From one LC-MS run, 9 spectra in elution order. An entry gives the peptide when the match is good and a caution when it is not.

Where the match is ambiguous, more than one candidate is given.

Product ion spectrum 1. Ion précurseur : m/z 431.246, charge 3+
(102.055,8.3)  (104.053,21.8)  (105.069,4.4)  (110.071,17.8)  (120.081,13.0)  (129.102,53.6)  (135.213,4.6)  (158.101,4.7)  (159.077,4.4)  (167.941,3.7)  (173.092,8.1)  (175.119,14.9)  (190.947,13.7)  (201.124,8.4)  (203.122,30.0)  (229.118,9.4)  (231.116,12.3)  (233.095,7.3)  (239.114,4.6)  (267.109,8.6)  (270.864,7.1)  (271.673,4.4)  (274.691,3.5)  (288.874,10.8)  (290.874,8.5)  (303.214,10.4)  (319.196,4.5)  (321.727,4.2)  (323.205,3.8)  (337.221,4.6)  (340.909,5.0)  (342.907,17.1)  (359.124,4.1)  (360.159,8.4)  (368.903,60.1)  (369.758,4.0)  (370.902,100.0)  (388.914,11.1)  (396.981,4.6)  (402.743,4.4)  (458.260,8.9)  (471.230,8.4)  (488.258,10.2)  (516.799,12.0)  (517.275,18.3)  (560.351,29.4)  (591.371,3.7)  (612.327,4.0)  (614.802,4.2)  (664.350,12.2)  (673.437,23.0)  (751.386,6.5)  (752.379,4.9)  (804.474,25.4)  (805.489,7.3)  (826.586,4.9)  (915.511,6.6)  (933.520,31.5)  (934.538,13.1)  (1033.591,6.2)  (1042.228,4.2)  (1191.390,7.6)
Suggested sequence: KMVEMLEKKR (almost certain)
Molecular formula: C55H102N16O15S2
Backbone bonds with an ion: 7 of 9
Marked peaks:
175.12: y1+
303.21: y2+
560.35: y4+
673.44: y5+
337.22: y5++
804.47: y6+
402.74: y6++
933.52: y7+
516.80: y8++
488.26: b4+
271.67: y4-H2O++
915.51: y7-H2O+
458.26: y7-H2O++
471.23: b4-NH3+
360.16: internal-MVE
102.06: Imm-E
104.05: Imm-M

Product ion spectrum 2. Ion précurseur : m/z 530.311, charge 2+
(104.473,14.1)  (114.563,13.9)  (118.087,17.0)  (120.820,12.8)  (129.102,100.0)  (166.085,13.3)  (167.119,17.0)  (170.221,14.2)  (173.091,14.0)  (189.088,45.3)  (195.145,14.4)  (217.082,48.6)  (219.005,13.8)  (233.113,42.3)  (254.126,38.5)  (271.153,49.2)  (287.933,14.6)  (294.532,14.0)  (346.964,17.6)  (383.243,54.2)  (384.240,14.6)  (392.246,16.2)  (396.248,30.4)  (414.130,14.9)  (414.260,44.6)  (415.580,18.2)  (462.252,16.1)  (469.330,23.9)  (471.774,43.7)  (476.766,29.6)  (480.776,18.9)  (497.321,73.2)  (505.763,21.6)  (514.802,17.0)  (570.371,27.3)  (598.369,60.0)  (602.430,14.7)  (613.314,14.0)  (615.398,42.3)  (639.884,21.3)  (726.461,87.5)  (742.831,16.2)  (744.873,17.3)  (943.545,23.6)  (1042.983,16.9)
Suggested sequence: NRIITKTDV (almost certain)
Molecular formula: C45H82N14O15
Backbone bonds with an ion: 7 of 8
Marked peaks:
118.09: y1+
233.11: y2+
462.25: y4+
271.15: b2+
384.24: b3+
497.32: b4+
598.37: b5+
726.46: b6+
414.26: b7++
471.77: b8++
254.13: b2-NH3+
570.37: a5+

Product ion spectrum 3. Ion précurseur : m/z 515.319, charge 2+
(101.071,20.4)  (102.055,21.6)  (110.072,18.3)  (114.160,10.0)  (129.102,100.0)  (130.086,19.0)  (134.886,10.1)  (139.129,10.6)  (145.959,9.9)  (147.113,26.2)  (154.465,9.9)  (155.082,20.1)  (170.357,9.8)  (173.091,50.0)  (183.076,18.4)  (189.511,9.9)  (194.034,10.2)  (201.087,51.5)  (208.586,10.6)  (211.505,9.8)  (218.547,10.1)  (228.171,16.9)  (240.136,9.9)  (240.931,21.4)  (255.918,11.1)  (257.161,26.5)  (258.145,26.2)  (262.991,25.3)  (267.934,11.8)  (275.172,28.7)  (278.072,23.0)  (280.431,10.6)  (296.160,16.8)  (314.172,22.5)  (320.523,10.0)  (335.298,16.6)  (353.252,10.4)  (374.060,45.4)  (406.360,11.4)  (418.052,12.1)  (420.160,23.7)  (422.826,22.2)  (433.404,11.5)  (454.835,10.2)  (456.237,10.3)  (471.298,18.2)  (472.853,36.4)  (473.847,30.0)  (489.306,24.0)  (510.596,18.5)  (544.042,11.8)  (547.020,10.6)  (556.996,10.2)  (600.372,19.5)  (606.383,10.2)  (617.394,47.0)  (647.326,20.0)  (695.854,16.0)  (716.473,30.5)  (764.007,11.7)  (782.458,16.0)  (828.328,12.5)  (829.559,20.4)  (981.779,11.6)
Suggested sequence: EALVKTLQK (almost certain)
Molecular formula: C46H84N12O14
Backbone bonds with an ion: 6 of 8
Marked peaks:
147.11: y1+
275.17: y2+
489.31: y4+
617.39: y5+
716.47: y6+
829.56: y7+
201.09: b2+
314.17: b3+
129.10: y1-H2O+
130.09: y1-NH3+
257.16: y2-H2O+
258.15: y2-NH3+
471.30: y4-H2O+
600.37: y5-NH3+
183.08: b2-H2O+
296.16: b3-H2O+
102.06: a1+
173.09: a2+
101.07: Imm-Q

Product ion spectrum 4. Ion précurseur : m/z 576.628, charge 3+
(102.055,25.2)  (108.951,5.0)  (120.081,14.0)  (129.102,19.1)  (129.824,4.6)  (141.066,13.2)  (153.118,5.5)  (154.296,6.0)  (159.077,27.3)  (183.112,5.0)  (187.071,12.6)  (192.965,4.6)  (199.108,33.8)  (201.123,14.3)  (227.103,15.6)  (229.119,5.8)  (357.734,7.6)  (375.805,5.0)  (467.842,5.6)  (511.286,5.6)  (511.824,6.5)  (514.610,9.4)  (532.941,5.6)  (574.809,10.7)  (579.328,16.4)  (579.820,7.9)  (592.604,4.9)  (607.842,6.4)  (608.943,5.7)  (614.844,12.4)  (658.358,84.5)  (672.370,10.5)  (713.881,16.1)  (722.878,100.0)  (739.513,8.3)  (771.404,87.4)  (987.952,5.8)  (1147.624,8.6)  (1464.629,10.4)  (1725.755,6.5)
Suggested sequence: GEPESAGPSRAVRQSVT (highly likely)
Molecular formula: C70H118N24O27
Backbone bonds with an ion: 5 of 16
Marked peaks:
579.33: y11++
614.84: y12++
658.36: y13++
722.88: y14++
771.40: y15++
187.07: b2+
102.06: y1-H2O+
201.12: y2-H2O+
672.37: y6-NH3+
713.88: y14-H2O++
159.08: a2+
199.11: internal-EP-CO
227.10: internal-EP

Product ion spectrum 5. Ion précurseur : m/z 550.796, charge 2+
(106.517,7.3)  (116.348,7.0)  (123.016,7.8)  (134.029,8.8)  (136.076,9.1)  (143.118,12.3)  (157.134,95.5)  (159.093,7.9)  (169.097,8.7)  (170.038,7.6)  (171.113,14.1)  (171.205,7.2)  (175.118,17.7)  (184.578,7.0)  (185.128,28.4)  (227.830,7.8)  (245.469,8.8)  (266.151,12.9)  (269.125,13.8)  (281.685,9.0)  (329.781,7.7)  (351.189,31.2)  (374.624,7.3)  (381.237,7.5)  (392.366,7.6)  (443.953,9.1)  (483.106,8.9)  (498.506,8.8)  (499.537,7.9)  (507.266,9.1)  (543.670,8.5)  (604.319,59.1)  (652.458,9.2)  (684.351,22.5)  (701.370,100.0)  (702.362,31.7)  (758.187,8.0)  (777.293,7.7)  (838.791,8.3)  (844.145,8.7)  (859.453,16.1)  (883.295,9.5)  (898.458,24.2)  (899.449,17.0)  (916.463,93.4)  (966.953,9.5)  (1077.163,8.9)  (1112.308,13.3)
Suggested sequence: AIGGTPPAFNR (almost certain)
Molecular formula: C49H77N15O14
Backbone bonds with an ion: 5 of 10
Marked peaks:
175.12: y1+
507.27: y4+
604.32: y5+
701.37: y6+
351.19: y6++
916.46: y9+
185.13: b2+
684.35: y6-NH3+
898.46: y9-H2O+
157.13: a2+
143.12: internal-IG-CO
169.10: internal-PA
171.11: internal-IG
266.15: internal-PPA

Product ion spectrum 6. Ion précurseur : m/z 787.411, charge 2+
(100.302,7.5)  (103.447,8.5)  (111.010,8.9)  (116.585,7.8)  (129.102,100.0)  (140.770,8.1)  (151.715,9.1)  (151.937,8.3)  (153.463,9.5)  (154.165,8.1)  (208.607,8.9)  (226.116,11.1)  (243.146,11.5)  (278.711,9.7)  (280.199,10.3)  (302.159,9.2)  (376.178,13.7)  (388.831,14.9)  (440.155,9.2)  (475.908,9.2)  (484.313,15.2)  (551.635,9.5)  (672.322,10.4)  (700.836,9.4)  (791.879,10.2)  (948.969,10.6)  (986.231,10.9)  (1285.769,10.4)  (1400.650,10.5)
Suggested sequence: unassigned

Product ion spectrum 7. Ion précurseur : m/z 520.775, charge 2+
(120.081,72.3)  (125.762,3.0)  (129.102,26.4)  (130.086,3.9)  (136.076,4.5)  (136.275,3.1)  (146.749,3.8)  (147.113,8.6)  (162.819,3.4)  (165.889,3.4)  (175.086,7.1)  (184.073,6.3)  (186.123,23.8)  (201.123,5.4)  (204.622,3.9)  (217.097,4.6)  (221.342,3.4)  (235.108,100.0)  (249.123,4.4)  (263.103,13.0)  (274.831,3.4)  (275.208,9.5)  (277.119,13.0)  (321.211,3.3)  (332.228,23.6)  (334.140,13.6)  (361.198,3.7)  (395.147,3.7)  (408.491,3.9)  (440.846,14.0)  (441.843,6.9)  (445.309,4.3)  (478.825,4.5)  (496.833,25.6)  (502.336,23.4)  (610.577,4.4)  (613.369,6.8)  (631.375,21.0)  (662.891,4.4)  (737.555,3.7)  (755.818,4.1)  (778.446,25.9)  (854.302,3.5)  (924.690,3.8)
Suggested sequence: DFFEGIGKK (almost certain)
Molecular formula: C49H73N11O14
Backbone bonds with an ion: 7 of 8
Marked peaks:
147.11: y1+
275.21: y2+
332.23: y3+
445.31: y4+
502.34: y5+
631.38: y6+
778.45: y7+
263.10: b2+
129.10: y1-H2O+
130.09: y1-NH3+
613.37: y6-H2O+
235.11: a2+
186.12: internal-GK
249.12: internal-FE-CO
277.12: internal-FE
334.14: internal-FEG
120.08: Imm-F

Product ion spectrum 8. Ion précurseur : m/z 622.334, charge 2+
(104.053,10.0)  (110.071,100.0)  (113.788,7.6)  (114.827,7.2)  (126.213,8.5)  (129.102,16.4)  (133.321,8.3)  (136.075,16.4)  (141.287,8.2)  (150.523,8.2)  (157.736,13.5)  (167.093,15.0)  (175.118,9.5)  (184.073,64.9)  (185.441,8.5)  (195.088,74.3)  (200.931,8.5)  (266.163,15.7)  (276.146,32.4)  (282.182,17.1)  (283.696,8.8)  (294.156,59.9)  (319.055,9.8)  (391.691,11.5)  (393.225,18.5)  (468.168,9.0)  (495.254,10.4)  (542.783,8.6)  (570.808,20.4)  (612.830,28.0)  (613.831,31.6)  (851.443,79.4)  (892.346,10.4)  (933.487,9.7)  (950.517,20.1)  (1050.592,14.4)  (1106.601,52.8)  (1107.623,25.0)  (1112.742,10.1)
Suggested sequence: HGVVPLATYMR (highly likely)
Molecular formula: C56H90N16O14S
Backbone bonds with an ion: 5 of 10
Marked peaks:
175.12: y1+
851.44: y7+
950.52: y8+
1106.60: y10+
195.09: b2+
294.16: b3+
393.23: b4+
933.49: y8-NH3+
276.15: b3-H2O+
167.09: a2+
266.16: a3+
613.83: precursor-NH3++
282.18: internal-PLA
104.05: Imm-M
110.07: Imm-H
136.08: Imm-Y

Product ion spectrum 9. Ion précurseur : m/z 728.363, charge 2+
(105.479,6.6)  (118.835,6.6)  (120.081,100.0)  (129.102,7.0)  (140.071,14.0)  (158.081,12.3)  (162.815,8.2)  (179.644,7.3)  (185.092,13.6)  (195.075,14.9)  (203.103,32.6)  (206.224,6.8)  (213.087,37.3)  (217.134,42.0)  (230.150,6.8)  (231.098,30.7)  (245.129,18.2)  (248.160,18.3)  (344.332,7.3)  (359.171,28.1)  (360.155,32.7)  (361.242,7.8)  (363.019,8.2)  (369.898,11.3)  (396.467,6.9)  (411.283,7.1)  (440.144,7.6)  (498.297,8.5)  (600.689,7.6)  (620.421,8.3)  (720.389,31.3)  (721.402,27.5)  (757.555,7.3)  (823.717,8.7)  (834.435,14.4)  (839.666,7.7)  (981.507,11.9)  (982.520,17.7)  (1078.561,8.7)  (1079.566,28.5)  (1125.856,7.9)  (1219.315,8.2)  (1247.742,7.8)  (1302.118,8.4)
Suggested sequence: ETFPFNPFDLTK (almost certain)
Molecular formula: C70H98N14O20
Backbone bonds with an ion: 7 of 11
Marked peaks:
248.16: y2+
361.24: y3+
720.39: y6+
834.44: y7+
981.51: y8+
1078.56: y9+
231.10: b2+
129.10: y1-H2O+
230.15: y2-H2O+
213.09: b2-H2O+
360.16: b3-H2O+
203.10: a2+
217.13: internal-FP-CO
245.13: internal-FP
359.17: internal-PFN
120.08: Imm-F

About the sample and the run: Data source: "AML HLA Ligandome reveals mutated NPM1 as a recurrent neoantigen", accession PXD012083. Source organism: Homo sapiens. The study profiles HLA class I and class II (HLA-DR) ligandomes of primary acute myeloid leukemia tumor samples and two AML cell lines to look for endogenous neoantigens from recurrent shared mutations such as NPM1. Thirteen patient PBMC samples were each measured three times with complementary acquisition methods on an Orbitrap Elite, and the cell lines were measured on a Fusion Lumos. The sample: material: peripheral blood mononuclear cells; clinical group: acute myeloid leukemia; extract: HLA-bound peptides (immunoprecipitation). The peptides were analyzed without enzymatic digestion. How were the ions fragmented? By HCD.